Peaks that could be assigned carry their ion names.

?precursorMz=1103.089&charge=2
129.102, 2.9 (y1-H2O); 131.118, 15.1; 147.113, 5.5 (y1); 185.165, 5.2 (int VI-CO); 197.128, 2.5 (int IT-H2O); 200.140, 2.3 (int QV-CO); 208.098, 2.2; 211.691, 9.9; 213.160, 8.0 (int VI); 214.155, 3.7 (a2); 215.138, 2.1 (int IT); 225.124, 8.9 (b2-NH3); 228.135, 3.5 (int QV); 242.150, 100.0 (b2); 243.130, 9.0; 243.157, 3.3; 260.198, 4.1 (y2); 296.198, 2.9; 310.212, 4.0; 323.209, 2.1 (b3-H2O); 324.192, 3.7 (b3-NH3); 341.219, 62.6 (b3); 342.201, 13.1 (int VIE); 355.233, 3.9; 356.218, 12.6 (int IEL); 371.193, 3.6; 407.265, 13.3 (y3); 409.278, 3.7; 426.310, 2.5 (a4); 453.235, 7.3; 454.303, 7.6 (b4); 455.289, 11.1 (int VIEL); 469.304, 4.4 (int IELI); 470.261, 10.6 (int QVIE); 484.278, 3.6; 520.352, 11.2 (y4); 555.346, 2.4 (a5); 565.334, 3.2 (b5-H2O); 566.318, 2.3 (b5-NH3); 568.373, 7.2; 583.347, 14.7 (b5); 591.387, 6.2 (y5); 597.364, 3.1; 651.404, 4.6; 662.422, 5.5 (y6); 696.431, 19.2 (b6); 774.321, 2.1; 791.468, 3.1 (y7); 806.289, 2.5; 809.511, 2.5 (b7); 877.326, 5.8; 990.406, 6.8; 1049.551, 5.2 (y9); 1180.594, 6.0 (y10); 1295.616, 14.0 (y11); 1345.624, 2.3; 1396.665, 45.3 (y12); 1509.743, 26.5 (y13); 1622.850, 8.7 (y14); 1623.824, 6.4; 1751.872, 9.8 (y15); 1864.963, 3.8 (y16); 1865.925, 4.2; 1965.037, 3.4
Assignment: LQVIELITDMEEEAALFIK
P(correct): 0.99
Other contenders: -
Bonds covered: 16 of 18 | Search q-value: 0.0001 | From protein: DNA integrity scanning protein DisA (disA, P37573) | Neutral mass: 2204.163 Da | Order not fixed by the main ion series: L1-Q2

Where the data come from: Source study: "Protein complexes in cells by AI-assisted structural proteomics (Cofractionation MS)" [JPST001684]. In terms of species, the sample is from Bacillus subtilis subsp. subtilis str. 168. Experimental condition: strain: 168. Protease for the digest: trypsin. The mass spectrometer was Q Exactive.